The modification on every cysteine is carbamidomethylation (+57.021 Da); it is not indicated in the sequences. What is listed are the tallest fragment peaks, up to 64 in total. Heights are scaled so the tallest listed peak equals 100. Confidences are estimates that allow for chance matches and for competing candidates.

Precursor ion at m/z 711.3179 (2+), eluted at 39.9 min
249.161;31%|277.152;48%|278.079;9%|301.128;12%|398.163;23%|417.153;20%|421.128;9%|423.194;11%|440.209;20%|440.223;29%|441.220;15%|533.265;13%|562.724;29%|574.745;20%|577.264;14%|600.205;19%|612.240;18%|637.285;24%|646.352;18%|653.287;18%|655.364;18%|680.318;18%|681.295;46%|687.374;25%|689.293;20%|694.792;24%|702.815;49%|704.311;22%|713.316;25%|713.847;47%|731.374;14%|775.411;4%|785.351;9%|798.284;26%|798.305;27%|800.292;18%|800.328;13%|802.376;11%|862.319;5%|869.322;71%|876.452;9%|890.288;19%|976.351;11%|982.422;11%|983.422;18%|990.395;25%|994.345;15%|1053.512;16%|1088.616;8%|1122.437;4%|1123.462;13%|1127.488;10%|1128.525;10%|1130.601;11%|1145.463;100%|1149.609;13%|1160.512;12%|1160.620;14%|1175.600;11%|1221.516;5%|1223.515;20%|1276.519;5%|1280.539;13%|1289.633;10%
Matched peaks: y6 798.284 | y7 +A 869.322 | y8 +L 982.422 | y9 +Y 1145.463 | b2 +IY 277.152 | b3 +Y 440.223 | a2 249.161
Peptide: IYYLASCDTCR
Estimated probability: 90%
Elemental formula: C60H92N16O20S2
Calculated monoisotopic mass: 1420.6115 Da
Precursor error: +6.8 ppm
Share of listed intensity explained: 25%
Backbone bonds with an ion: 4 of 10

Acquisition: Derived from Flavobacterium johnsoniae. Recorded for this sample: medium: CYE medium. Digestion: trypsin. Which instrument? timsTOF Pro.